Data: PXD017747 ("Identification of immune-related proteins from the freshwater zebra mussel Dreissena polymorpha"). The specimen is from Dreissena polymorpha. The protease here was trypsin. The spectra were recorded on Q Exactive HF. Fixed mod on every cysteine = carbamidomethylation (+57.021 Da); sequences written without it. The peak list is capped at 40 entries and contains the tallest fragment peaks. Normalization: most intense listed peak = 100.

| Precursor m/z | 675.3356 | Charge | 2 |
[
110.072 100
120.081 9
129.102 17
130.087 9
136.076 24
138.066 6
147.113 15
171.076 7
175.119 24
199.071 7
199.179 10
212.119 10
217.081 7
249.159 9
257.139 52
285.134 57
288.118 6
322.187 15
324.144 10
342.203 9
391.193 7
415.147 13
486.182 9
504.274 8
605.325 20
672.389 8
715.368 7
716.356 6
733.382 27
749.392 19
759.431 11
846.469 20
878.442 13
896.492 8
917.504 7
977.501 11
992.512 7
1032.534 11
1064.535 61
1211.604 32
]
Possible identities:
1. ESTDALQTLTDR (90%)
Chemical formula: C54H92N16O24
Error: +7.1 ppm
Matched intensity: 25%
Bond coverage: 9 of 11
From protein: Ras GTPase-activating-like protein IQGAP1 (DPMN_106592, A0A9D4K591)
Species: Dreissena polymorpha
Observed mass: 1348.657 Da
Order not shown by the fragments: E1-S2, T10-D11
Labelled peaks:
- y6, 733.38
- y1, 175.12
- y7, 846.47
- y5, 605.33
- b4-H2O, 415.15
- y9, 1032.53
- b5-H2O, 486.18
- y4, 504.27
- y3, 391.19
- b2, 217.08
- y8, 917.50
- y6-H2O, 715.37
- b2-H2O, 199.07
- y6-NH3, 716.36
- internal-TDA, 288.12